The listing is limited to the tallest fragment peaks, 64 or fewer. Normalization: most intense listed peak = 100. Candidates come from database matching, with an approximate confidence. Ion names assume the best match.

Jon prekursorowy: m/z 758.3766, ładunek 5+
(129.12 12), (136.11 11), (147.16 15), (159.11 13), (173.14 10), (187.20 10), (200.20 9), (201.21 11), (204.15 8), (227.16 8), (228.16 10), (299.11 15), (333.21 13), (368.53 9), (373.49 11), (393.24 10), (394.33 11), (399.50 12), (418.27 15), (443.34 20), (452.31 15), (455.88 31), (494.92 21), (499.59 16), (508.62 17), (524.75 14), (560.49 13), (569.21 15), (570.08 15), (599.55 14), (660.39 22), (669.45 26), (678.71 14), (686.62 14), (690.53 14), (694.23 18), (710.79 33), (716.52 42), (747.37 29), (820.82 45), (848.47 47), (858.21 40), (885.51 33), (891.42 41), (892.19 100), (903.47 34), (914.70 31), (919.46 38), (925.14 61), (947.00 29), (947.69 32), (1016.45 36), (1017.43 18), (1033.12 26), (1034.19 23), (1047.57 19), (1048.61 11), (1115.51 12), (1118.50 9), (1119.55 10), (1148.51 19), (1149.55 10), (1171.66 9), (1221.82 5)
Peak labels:
| m/z | ion |
|---|---|
| 129.12 | y1-H2O |
| 147.16 | y1 |
| 159.11 | W immonium |
| 333.21 | y2 |
| 373.49 | b7(2+) or y5(2+) |
| 452.31 | b9(2+) |
| 820.82 | y22(3+) |
| 858.21 | y23(3+) |
| 892.19 | y24(3+) |
| 903.47 | b9 |
| 925.14 | y25(3+) |
| 1016.45 | b10 |
| 1017.43 | b10+i |
| 1033.12 | y18(2+) |
| 1115.51 | b11 |
| 1148.51 | y10 |
| 1149.55 | y10+i |
Proposed sequence: SPSDRDSASIVTIDAHAPHHPVVHLSAGSTPWEWK
Confidence in the match: highly likely, 90%
Mods: none
Formula: C168H251N49O52
Calculated monoisotopic mass: 3786.8503 Da
Error: -1.0 ppm
Cleavages seen: 9 of 34
Protein match: Phospholipid phosphatase-related protein type 3 (Plppr3, Q7TPB0)
Residues: 575-609
Measured neutral mass: 3786.847 Da
Order not fixed by the main ion series: S1-S9, D14-A17, P18-L25, S26-E33

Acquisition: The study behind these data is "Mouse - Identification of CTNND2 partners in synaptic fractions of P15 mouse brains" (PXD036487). Species: Mus musculus. Sample details: strain: Swiss; material: brain synaptic membrane fraction; time: postnatal day 15. The peptides result from digestion with trypsin. Instrument = Orbitrap Fusion; fragmentation = HCD. Fragment m/z values are accurate only to about 0.5.